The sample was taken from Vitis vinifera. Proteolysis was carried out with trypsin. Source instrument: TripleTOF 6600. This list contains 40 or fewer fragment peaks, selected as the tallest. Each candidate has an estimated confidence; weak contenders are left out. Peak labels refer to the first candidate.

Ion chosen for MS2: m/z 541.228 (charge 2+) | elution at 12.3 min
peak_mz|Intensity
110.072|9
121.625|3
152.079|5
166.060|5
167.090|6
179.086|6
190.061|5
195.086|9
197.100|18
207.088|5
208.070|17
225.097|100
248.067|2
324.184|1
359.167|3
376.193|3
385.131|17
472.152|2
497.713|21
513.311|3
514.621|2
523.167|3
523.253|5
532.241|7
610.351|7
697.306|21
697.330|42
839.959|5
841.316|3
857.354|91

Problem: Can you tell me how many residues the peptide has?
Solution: 9 residues.

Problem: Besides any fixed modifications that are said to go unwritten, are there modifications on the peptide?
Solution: Yes, report carbamidomethylation on C3.

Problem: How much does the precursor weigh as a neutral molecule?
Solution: Evaluating 2 × (m/z − 1.00728) gives 1080.441 Da.

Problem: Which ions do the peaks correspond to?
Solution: 110.072 H immonium | 197.100 a2 | 207.088 b2-H2O | 225.097 b2 | 248.067 int C(cam)S | 359.167 y3-NH3 | 376.193 y3 | 385.131 b3 | 472.152 b4 | 497.713 y8++ | 523.253 y4 | 532.241 p-H2O++ | 697.330 y6 | 857.354 y7

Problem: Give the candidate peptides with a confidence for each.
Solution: SHC(cam)SSFSNR
ID confidence: almost certain